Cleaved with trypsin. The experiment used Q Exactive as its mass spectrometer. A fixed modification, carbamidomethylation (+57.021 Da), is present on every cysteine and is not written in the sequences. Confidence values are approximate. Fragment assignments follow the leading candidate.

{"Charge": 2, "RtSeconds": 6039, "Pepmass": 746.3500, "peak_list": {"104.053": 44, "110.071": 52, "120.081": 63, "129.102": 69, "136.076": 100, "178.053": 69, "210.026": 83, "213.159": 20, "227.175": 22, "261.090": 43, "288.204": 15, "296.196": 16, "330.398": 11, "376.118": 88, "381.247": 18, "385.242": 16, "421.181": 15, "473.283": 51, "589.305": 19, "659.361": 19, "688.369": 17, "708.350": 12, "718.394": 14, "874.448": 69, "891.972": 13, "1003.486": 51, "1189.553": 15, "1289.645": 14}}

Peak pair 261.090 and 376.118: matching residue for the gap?
Peak-to-peak difference 115.028; matches aspartate (D), residue mass 115.027.

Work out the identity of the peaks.
y2 (288.204); y4 (473.283); y5 (659.361); y7 (874.448); y8 (1003.486); b2 (261.090); b3 (376.118); immonium M (104.053)

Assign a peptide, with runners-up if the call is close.
#1 MEDLEQSWGQIR, 0.99

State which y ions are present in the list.
y2, y4, y5, y7 and y8.

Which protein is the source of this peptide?
Spectrin alpha chain (spc-1, Q21408), residues 1810 to 1821.

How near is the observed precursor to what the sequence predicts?
Calculated m/z: 746.3485; error: +2.1 ppm.